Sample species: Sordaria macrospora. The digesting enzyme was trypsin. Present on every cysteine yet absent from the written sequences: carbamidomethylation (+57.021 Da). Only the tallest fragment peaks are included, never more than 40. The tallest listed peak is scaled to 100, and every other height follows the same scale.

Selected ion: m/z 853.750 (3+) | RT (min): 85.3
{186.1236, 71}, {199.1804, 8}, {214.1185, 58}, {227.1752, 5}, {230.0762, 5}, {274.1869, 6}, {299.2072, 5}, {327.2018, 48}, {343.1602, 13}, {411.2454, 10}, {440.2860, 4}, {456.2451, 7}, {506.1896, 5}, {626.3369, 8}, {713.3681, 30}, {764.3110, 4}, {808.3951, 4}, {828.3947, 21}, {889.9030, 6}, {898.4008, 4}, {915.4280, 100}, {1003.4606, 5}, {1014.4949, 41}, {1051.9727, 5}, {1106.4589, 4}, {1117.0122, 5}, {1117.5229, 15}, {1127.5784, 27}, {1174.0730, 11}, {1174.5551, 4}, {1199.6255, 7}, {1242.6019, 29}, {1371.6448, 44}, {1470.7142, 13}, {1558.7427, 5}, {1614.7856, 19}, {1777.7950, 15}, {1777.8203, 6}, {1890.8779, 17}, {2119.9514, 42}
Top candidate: NVLLNDIM[Dioxidation]GSVEDLVSDSSQHVR, 90%
Modified residues: dioxidation on M8 | Calculated monoisotopic mass: 2558.2282 Da | Source protein: Protein phosphatase PP2A regulatory subunit A (SMACR_01919, A0A8S8ZHQ9) | Position in protein: 319-341
Interpreted peaks: a2 186.1236 | int LL-CO 199.1804 | b2 214.1185 | int LL 227.1752 | int ND 230.0762 | y2 274.1869 | a3 299.2072 | b3 327.2018 | int LND 343.1602 | y3 411.2454 | b4 440.2860 | int LLND 456.2451 | int NDIM[Dioxidation] 506.1896 | y5 626.3369 | y6 713.3681 | y7 828.3947 | y8-NH3 898.4008 | y8 915.4280 | y18(2+) 1003.4606 | y9 1014.4949 | y19-NH3(2+) 1051.9727 | y20(2+) 1117.0122 | y10 1127.5784 | y11 1242.6019 | y12 1371.6448 | y13 1470.7142 | y16 1777.7950 | y17 1890.8779 | y19 2119.9514